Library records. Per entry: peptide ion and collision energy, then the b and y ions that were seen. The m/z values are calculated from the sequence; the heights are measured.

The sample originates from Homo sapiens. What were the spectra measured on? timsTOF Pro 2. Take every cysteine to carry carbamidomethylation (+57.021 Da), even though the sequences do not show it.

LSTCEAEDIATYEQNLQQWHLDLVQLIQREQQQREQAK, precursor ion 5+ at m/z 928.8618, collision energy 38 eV
462.202 ... 850 [b4]
508.268 ... 250 [y8²⁺]
591.244 ... 367 [b5]
662.281 ... 683 [b6]
791.324 ... 375 [b7]
906.351 ... 583 [b8]
1019.435 ... 992 [b9]
1090.472 ... 925 [b10]
1112.114 ... 1000 [y18²⁺]
1144.571 ... 658 [y9]
1191.520 ... 725 [b11]
1323.593 ... 850 [b22²⁺]
1337.712 ... 583 [y21²⁺]

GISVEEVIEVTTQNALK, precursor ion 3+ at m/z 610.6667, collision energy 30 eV
573.336 ... 714 [y5]
615.298 ... 486 [b6]
674.383 ... 1000 [y6]
714.367 ... 457 [b7]
775.431 ... 943 [y7]
874.499 ... 524 [y8]
1003.542 ... 448 [y9]
1116.626 ... 895 [y10]

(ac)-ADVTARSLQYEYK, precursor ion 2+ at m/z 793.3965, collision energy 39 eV
310.176 ... 1000 [y2]
328.150 ... 410 [b3]
429.198 ... 415 [b4]
439.219 ... 245 [y3]
602.282 ... 722 [y4]
656.336 ... 396 [b6]
730.341 ... 283 [y5]
743.368 ... 325 [b7]
843.425 ... 109 [y6]
856.452 ... 160 [b8]
930.457 ... 269 [y7]
984.511 ... 868 [b9]
1086.558 ... 377 [y8]
1147.574 ... 288 [b10]
1157.595 ... 316 [y9]
1258.643 ... 288 [y10]
1276.617 ... 448 [b11]
1439.680 ... 260 [b12]

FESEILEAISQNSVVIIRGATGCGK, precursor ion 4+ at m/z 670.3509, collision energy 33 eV
297.139 ... 1000 [y6²⁺]
364.150 ... 614 [b3]
460.243 ... 902 [y9²⁺]
493.193 ... 621 [b4]
516.785 ... 765 [y10²⁺]
522.234 ... 706 [y5]
566.319 ... 647 [y11²⁺]
606.277 ... 510 [b5]
615.853 ... 706 [y12²⁺]
659.369 ... 889 [y13²⁺]
716.390 ... 954 [y14²⁺]
719.361 ... 320 [b6]
780.420 ... 706 [y15²⁺]
806.394 ... 386 [y8]
823.936 ... 497 [y16²⁺]
848.404 ... 327 [b7]
880.478 ... 739 [y17²⁺]
919.441 ... 549 [b8]
919.478 ... 320 [y9]
980.518 ... 431 [y19²⁺]
1032.525 ... 529 [b9]
1032.562 ... 405 [y10]
1037.060 ... 438 [y20²⁺]
1131.630 ... 425 [y11]
1317.731 ... 366 [y13]
1431.774 ... 150 [y14]
1547.759 ... 65 [b14]

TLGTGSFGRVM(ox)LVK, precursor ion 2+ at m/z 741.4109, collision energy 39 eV
246.181 ... 374 [y2]
272.160 ... 596 [b3]
506.301 ... 646 [y4]
818.492 ... 657 [y7]
877.453 ... 778 [b9]
965.560 ... 424 [y8]
1052.592 ... 1000 [y9]
1109.614 ... 677 [y10]
1123.556 ... 586 [b11]
1236.641 ... 545 [b12]
1267.683 ... 778 [y12]

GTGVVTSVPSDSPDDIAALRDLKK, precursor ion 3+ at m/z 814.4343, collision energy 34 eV
315.166 ... 695 [b4]
414.235 ... 587 [b5]
515.282 ... 480 [b6]
602.314 ... 503 [b7]
659.420 ... 446 [y5]
701.383 ... 1000 [b8]
721.404 ... 638 [y13²⁺]
772.504 ... 333 [y6]
870.960 ... 842 [y16²⁺]
920.494 ... 695 [y17²⁺]
964.010 ... 667 [y18²⁺]
1014.534 ... 537 [y19²⁺]
1027.662 ... 452 [y9]
1064.068 ... 520 [y20²⁺]
1257.716 ... 401 [y11]
1354.769 ... 384 [y12]

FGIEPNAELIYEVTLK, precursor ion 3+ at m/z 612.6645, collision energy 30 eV
318.181 ... 368 [b3]
361.245 ... 364 [y3]
376.713 ... 575 [y6²⁺]
447.224 ... 267 [b4]
460.313 ... 198 [y4]
544.277 ... 502 [b5]
589.356 ... 344 [y5]
658.320 ... 296 [b6]
729.357 ... 352 [b7]
752.419 ... 636 [y6]
858.399 ... 640 [b8]
865.503 ... 1000 [y7]
971.483 ... 712 [b9]
978.587 ... 247 [y8]
1107.630 ... 324 [y9]
1178.667 ... 243 [y10]

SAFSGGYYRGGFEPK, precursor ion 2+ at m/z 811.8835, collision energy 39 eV
244.166 ... 1000 [y2]
373.208 ... 409 [y3]
393.177 ... 901 [b4]
634.320 ... 530 [y6]
670.283 ... 568 [b7]
790.421 ... 174 [y7]
953.484 ... 644 [y8]
1046.469 ... 864 [b10]
1173.569 ... 341 [y10]
1230.590 ... 811 [y11]
1250.559 ... 621 [b12]
1317.622 ... 371 [y12]
1379.601 ... 439 [b13]
1464.691 ... 341 [y13]

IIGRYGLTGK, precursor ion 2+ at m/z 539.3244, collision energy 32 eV
204.134 ... 466 [y2]
227.175 ... 390 [b2]
305.182 ... 790 [y3]
440.298 ... 369 [b4]
603.361 ... 306 [b5]
638.351 ... 171 [y6]
660.383 ... 273 [b6]
773.467 ... 375 [b7]
794.452 ... 102 [y7]
851.473 ... 1000 [y8]
874.515 ... 186 [b8]
931.536 ... 333 [b9]
964.557 ... 192 [y9]

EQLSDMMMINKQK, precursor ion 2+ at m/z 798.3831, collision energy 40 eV
258.108 ... 1000 [b2]
371.193 ... 800 [b3]
403.266 ... 782 [y3]
517.309 ... 618 [y4]
630.393 ... 782 [y5]
761.434 ... 818 [y6]
892.474 ... 345 [y7]
1023.515 ... 573 [y8]

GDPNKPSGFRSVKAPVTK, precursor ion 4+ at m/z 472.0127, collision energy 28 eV
222.644 ... 767 [y4²⁺]
248.160 ... 577 [y2]
347.229 ... 323 [y3]
444.282 ... 1000 [y4]
515.319 ... 614 [y5]
572.281 ... 434 [b11²⁺]
595.356 ... 725 [y11²⁺]
638.872 ... 783 [y12²⁺]
643.414 ... 291 [y6]
685.862 ... 608 [b13²⁺]
687.399 ... 720 [y13²⁺]
696.331 ... 587 [b7]
751.446 ... 201 [y14²⁺]
808.468 ... 127 [y15²⁺]
829.514 ... 328 [y8]
914.507 ... 254 [y17²⁺]
1373.790 ... 730 [y13]

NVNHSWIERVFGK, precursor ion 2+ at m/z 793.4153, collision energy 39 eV
351.203 ... 613 [y3]
465.220 ... 882 [b4]
848.499 ... 613 [y7]
980.458 ... 487 [b8]
1034.578 ... 344 [y8]
1121.610 ... 1000 [y9]
1372.712 ... 630 [y11]

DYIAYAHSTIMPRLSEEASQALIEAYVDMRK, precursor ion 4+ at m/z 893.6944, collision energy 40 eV
279.098 ... 392 [b2]
392.182 ... 667 [b3]
406.210 ... 807 [y6²⁺]
434.254 ... 374 [y3]
463.219 ... 603 [b4]
506.250 ... 562 [y8²⁺]
549.281 ... 368 [y4]
562.792 ... 725 [y9²⁺]
568.275 ... 386 [b10²⁺]
619.334 ... 368 [y10²⁺]
626.282 ... 667 [b5]
648.350 ... 438 [y5]
654.853 ... 866 [y11²⁺]
811.413 ... 515 [y6]
882.450 ... 749 [y7]
921.410 ... 368 [b8]
924.951 ... 562 [b16²⁺]
989.472 ... 597 [b17²⁺]
1011.493 ... 140 [y8]
1068.507 ... 345 [b19²⁺]
1124.577 ... 158 [y9]
1132.536 ... 515 [b20²⁺]
1168.055 ... 386 [b21²⁺]
1224.597 ... 1000 [b22²⁺]
1237.661 ... 170 [y10]
1275.656 ... 491 [y22²⁺]
1308.698 ... 333 [y11]
1381.179 ... 643 [b25²⁺]
1462.710 ... 386 [b26²⁺]